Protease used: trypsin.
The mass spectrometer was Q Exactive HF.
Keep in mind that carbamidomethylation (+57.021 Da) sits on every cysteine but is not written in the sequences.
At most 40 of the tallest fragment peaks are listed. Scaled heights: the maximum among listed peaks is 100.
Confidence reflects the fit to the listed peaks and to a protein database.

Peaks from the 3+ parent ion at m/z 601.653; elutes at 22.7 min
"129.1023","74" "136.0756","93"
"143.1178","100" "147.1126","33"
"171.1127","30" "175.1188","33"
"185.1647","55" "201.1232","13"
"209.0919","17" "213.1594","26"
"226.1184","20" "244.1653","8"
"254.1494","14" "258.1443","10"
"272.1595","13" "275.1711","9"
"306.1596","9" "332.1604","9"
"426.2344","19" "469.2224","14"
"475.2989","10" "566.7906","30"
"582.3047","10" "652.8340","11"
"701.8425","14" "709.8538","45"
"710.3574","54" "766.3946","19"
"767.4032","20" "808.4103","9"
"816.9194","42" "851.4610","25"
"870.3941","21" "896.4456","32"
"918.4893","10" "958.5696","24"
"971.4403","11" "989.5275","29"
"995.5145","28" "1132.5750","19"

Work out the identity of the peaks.
175.1188 y1, 475.2989 y4, 767.4032 y6, 896.4456 y7, 995.5145 y8, 1132.5750 y9, 566.7906 y9^2, 652.8340 y11^2, 709.8538 y12^2, 766.3946 y13^2, 816.9194 y14^2, 171.1127 b2, 272.1595 b3, 808.4103 y14-17^2, 254.1494 b3-18, 143.1178 a2, 244.1653 a3, 136.0756 imm. Y, 710.3574 y12^2 13C

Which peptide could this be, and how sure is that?
GITINTAHVEYETAKR (confidence 99%)
Likely also present: GATTCQLYMR (2+, m/z 600.78): 306.1596 y2, 469.2224 y3, 582.3047 y4, 870.3941 y6, 971.4403 y7